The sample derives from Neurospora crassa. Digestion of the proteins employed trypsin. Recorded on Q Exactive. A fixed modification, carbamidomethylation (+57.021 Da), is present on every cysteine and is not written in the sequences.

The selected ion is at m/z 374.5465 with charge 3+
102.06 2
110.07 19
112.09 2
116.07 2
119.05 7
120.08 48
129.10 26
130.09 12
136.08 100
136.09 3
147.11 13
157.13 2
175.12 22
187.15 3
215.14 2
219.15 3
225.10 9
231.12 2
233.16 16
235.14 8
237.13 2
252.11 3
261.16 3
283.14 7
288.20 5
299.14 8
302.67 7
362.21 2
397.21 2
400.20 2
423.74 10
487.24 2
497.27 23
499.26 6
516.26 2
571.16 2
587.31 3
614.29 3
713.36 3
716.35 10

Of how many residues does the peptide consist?
8 residues in total.

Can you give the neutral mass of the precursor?
1120.618 Da. Working: subtract the proton mass 1.00728 from the m/z, then multiply by 3.

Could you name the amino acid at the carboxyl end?
Arginine, i.e. R.

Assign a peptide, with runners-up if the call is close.
KFIEICRR, near certain

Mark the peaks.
{"175.12": "y1 +R", "302.67": "y4^2 +ICR", "423.74": "y6^2 +IE", "497.27": "y7^2 +F", "587.31": "y4-NH3", "716.35": "y5-NH3", "102.06": "immonium E", "112.09": "immonium R-NH3", "120.08": "immonium F"}

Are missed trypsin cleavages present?
Yes; the enzyme missed 2, after K1 and R7.

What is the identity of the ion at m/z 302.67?
Peak at m/z 302.67, assigned y4^2: the last 4 residues (ICRR), charge 2+.

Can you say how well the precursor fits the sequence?
The calculated value is m/z 374.5465, and the resulting error is +0.1 ppm.